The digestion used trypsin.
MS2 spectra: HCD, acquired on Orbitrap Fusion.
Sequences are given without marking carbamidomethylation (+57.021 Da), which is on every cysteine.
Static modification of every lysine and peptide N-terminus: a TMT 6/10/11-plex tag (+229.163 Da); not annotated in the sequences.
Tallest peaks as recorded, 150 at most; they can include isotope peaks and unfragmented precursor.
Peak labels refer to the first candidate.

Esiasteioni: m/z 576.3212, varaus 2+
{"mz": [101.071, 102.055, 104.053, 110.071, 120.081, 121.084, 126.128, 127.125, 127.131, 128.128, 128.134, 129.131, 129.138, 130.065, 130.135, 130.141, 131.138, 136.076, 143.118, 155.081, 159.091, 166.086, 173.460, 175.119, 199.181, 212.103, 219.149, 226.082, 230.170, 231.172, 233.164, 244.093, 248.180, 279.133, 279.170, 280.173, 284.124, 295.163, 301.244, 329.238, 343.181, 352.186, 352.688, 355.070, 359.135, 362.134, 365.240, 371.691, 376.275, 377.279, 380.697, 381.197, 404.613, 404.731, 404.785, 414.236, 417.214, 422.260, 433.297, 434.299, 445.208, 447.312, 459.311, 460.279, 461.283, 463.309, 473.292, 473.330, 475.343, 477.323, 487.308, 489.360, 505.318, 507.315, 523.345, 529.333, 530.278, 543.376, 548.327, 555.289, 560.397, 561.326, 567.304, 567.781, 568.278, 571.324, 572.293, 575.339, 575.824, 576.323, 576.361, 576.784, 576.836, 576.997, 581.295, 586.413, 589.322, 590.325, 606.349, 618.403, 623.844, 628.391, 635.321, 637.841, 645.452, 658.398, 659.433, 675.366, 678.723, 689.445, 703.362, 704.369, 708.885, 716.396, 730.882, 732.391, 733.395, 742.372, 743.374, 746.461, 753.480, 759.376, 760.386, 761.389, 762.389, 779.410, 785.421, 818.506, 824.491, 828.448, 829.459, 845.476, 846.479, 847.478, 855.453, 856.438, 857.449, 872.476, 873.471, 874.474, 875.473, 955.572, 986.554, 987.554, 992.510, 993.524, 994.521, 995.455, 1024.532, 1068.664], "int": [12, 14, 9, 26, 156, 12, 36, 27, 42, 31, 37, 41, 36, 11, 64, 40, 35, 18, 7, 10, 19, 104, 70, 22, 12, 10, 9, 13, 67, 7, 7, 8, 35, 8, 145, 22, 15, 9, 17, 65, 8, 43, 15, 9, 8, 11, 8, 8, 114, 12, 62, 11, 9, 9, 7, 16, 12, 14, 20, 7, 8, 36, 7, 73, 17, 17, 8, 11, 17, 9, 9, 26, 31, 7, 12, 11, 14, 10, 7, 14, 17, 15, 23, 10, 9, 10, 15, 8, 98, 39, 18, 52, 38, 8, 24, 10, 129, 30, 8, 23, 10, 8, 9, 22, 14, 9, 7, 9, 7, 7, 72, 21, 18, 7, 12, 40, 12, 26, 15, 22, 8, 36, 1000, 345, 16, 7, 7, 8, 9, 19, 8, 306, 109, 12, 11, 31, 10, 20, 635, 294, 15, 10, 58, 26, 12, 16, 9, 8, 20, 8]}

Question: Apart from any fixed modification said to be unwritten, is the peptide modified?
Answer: No.

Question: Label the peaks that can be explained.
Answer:
immonium E	102.055
immonium M	104.053
immonium F	120.081
immonium F M+1	121.084
reporter	126.128
reporter	127.125
reporter	127.131
reporter	128.128
reporter	128.134
reporter	129.131
reporter	129.138
reporter	130.135
reporter	130.141
reporter	131.138
y1	166.086
int(EN-H2O)	226.082
intact tag	230.170
intact tag M+1	231.172
int(EN)	244.093
y2	279.170
y2 M+1	280.173
a1	301.244
b1	329.238
b2	460.279
b2 M+1	461.283
a3	561.326
prec++	576.323
b3	589.322
b3 M+1	590.325
a4	675.366
b4	703.362
b4 M+1	704.369
a5	732.391
a5 M+1	733.395
b5-H2O	742.372
b5-H2O M+1	743.374
b5	760.386
b5 M+1	761.389
b5 M+2	762.389
a6	845.476
a6 M+1	846.479
a6 M+2	847.478
b6-H2O	855.453
b6-NH3	856.438
b6-NH3 M+1	857.449
b6	873.471
b6 M+1	874.474
b6 M+2	875.473
b7	986.554
b7 M+1	987.554

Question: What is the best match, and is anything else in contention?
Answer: VMENGLLF (99%)

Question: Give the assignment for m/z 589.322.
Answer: m/z 589.322 is labelled b3, which refers to the first 3 residues (VME), charge 1+.

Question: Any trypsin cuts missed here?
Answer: None were missed.

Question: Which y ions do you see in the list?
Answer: y1 and y2.

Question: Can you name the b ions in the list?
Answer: b1, b2, b3, b4, b5, b6 and b7.